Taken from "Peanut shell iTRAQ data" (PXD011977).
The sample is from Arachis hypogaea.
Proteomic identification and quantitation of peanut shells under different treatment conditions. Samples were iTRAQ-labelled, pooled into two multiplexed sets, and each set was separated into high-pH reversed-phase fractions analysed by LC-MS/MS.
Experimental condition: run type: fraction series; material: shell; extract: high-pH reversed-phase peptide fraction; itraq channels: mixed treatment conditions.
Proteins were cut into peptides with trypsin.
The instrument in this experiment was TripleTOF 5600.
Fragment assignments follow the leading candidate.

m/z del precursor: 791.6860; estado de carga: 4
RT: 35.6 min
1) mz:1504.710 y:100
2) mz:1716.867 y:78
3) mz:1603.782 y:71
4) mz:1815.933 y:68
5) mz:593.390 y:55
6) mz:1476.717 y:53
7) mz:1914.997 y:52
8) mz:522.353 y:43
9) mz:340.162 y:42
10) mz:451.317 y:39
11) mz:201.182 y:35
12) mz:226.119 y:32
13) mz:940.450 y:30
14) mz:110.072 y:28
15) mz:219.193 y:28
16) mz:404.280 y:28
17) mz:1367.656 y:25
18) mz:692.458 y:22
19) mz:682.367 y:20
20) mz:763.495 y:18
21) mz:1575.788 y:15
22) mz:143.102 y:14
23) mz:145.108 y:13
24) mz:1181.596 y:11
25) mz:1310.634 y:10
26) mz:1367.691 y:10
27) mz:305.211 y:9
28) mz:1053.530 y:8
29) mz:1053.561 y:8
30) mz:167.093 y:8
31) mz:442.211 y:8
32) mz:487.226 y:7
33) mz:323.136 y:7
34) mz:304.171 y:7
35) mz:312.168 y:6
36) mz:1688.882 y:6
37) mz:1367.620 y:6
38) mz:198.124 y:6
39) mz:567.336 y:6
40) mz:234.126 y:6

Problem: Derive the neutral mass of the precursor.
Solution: 3162.715 Da. Working: subtract the proton mass 1.00728 from the m/z, then multiply by 4.

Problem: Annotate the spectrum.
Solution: y1 at 451.32; y2 at 522.35; y3 at 593.39; y4 at 692.46; y5 at 763.50; b1 at 404.28; b2 at 567.34; b3 at 682.37; b5 at 940.45; b6 at 1053.53; b7 at 1181.60; b8 at 1310.63; b9 at 1367.66; b10 at 1504.71; b11 at 1603.78; b12 at 1716.87; b13 at 1815.93; b14 at 1915.00; a10 at 1476.72; a11 at 1575.79; internal-PQ-CO at 198.12; internal-PQ at 226.12; internal-PQN at 340.16; internal-PQNF at 487.23; H immonium at 110.07; cleaved tag at 305.21

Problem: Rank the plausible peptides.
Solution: {"(itraq8)-VYDEELQEGHVLVVPQNFAVAAK(itraq8)": 0.99}

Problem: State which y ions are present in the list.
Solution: y1, y2, y3, y4 and y5.

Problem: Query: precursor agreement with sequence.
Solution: Since the calculated m/z is 791.6866, the error works out to -0.8 ppm.